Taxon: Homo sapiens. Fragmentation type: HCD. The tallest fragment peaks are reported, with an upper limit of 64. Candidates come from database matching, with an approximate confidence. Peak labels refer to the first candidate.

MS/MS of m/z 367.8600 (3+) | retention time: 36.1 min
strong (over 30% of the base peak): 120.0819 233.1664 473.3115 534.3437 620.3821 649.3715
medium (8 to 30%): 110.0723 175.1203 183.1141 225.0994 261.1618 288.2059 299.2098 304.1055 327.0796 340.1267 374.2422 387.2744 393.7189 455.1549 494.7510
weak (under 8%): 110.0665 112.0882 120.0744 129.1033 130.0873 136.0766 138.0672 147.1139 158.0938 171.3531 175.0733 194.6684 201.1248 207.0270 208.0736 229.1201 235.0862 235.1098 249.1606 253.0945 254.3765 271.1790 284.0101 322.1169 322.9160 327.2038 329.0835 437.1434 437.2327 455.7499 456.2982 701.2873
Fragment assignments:
110.0723	imm. H
112.0882	imm. R-NH3
120.0819	imm. F
158.0938	y1-NH3
175.1203	y1
201.1248	a2
229.1201	b2
271.1790	y2-NH3
288.2059	y2
322.1169	internal DSH-H2O
340.1267	internal DSH
387.2744	y3
393.7189	y6++
437.2327	y7++
455.1549	internal DSHD
494.7510	y8++
534.3437	y4
649.3715	y5
Peptide: IDSHDFVLR
Match confidence: 0.90
Other possibilities: none in contention
PTMs: none; Formula: C49H76N14O15; Theoretical neutral mass: 1100.5615 Da; Precursor mass error: -3.0 ppm; Matched intensity: 42%; Neutral mass: 1100.558 Da; Residues the ladder does not order: none